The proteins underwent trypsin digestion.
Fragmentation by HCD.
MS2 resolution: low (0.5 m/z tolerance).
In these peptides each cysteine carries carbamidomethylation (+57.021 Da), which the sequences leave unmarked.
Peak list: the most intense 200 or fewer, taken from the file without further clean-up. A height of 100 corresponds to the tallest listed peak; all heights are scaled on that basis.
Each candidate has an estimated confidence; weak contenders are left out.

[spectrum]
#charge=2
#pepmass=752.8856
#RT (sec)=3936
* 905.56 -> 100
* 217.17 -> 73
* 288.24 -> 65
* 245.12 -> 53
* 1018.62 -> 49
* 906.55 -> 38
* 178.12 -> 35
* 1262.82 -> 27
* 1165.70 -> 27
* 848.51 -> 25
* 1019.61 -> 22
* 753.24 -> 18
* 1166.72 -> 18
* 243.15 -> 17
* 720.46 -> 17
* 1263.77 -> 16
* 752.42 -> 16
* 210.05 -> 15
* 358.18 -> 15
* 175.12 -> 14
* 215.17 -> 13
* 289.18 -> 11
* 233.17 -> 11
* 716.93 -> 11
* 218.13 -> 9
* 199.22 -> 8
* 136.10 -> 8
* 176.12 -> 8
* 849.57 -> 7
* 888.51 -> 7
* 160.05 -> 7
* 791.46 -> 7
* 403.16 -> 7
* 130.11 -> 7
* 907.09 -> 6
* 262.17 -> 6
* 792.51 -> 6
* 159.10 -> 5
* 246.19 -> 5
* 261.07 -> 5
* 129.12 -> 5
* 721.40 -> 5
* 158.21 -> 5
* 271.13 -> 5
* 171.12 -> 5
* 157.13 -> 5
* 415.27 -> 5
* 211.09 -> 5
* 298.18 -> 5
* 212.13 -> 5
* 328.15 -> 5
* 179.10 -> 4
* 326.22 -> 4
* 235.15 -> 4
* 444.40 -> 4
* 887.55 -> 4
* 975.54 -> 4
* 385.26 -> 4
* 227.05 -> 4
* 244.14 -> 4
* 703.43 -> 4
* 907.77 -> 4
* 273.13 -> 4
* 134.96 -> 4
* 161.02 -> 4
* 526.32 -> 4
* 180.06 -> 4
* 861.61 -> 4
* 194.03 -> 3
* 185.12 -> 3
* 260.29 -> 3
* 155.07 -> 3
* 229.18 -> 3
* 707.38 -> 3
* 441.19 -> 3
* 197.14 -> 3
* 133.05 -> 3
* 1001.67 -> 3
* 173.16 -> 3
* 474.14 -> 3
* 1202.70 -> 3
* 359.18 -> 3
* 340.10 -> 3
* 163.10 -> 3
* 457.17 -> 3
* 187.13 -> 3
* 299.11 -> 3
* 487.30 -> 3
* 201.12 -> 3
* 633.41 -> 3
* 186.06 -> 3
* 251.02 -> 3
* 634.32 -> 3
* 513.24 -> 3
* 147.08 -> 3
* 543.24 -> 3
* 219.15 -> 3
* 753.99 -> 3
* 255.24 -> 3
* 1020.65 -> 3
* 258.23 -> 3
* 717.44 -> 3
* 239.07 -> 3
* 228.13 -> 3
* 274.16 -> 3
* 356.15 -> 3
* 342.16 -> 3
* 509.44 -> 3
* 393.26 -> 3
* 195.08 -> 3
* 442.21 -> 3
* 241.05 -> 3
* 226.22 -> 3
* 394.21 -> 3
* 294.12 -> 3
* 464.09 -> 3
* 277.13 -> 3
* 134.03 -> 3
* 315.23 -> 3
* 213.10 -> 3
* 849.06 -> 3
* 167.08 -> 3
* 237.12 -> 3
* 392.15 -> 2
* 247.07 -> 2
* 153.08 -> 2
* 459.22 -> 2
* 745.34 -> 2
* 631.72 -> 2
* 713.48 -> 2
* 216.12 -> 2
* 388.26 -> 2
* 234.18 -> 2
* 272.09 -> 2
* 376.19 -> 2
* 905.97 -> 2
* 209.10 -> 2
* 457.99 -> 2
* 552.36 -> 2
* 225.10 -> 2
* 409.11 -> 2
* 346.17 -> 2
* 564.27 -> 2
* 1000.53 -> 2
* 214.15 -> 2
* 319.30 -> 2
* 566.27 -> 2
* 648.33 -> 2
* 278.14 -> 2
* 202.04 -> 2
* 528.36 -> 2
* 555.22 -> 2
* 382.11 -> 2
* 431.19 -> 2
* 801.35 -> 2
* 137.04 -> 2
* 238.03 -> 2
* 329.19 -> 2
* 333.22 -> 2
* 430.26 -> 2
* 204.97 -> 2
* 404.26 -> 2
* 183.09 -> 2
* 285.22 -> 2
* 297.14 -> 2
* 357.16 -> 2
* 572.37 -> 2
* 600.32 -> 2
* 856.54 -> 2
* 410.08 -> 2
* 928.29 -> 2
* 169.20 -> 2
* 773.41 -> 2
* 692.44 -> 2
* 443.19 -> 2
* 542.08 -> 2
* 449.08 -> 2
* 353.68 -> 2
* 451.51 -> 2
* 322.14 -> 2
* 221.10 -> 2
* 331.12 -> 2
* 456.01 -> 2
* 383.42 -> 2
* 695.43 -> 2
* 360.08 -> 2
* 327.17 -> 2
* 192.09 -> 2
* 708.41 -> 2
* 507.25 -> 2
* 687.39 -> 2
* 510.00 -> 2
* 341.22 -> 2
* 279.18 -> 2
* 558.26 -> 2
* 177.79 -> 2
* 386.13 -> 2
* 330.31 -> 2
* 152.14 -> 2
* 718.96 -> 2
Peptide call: IEPFLGGASTEDLR - 99%
Error: -0.2 ppm | Share of listed intensity explained: 34% | Backbone bonds with an ion: 10 of 13 | Precursor neutral mass: 1503.757 Da | Residues whose order the peaks leave open: I1-E2, T10-D12
Identified fragments: 905.56 = y(9), 288.24 = y(2), 1018.62 = y(10), 1262.82 = y(12), 1165.70 = y(11), 848.51 = y(8), 1019.61 = y(10) isotope, 1166.72 = y(11) isotope, 243.15 = b(2), 720.46 = y(6), 1263.77 = y(12) isotope, 175.12 = y(1), 215.17 = a(2), 791.46 = y(7), 721.40 = y(6) isotope, 887.55 = y(9)-H2O, 487.30 = b(4), 633.41 = y(5)